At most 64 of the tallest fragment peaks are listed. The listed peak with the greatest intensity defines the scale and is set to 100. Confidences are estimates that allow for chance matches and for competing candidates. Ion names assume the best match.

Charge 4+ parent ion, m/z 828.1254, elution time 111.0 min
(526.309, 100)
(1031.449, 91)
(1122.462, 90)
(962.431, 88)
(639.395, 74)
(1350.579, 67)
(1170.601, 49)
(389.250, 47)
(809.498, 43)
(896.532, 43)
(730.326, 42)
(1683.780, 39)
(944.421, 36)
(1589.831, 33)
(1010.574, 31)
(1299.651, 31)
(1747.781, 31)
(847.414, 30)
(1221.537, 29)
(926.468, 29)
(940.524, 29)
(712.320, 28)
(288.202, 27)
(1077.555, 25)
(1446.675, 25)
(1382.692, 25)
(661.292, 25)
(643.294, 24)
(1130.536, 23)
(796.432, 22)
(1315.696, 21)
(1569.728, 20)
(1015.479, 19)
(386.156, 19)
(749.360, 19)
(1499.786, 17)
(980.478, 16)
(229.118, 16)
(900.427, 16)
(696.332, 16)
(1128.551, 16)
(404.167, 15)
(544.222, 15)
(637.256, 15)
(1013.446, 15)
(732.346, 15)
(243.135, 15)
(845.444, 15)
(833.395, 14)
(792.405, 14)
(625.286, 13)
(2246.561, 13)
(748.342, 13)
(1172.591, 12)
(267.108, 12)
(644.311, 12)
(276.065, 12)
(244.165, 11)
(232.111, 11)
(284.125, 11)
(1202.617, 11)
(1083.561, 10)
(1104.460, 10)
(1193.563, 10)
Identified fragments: 288.202 (y2 +IR); 389.250 (y3 +T); 526.309 (y4 +H); 639.395 (y5 +I); 809.498 (y7 +GI); 896.532 (y8 +S); 1010.574 (y9 +N); 1170.601 (y10 +C[+57.0215]); 1299.651 (y11 +E); 1446.675 (y12 +M[+15.9949]); 1747.781 (y15 +DAD); 980.478 (y17 2+ +LV); 267.108 (b2 +EH); 404.167 (b3 +H); 661.292 (b6 +GTV); 748.342 (b7 +S); 847.414 (b8 +V); 962.431 (b9 +D); 1122.462 (b10 +C[+57.0215]); 1221.537 (b11 +V); 1350.579 (b12 +E); 732.346 (b13 2+ +L); 1382.692 (y12-CH4SO); 1683.780 (y15-CH4SO); 386.156 (b3-H2O); 544.222 (b5-H2O); 643.294 (b6-H2O); 730.326 (b7-H2O); 944.421 (b9-H2O); 1104.460 (b10-H2O); 229.118 (int. VE); 243.135 (int. EL); 276.065 (int. DC[+57.0215])
What it could be:
- EHHGTVSVDC[+57.0215]VELVDADM[+15.9949]EC[+57.0215]NSGIIHTIR (confident)
Modifications: carbamidomethylation on C10, oxidation on M18 and carbamidomethylation on C20 | Precursor error: -4.1 ppm | Matched intensity: 65% | Cleavages seen: 21 of 28 | Protein: Gynecophoral canal protein (A0A3Q0KVH0) | Taxon: Schistosoma mansoni | Precursor neutral mass: 3308.472 Da | Stretches of unproven order: E1-H2, G4-V6, D15-D17, G23-I24, I28-R29

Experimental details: The sample was sourced from Schistosoma mansoni. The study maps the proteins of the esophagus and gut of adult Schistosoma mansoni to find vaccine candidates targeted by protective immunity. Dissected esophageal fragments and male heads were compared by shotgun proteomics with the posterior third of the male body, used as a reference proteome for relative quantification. Conditions of this sample: material: male posterior third (back end); time: adult, 45 days after mouse infection; sex: male. Digestion was done with trypsin.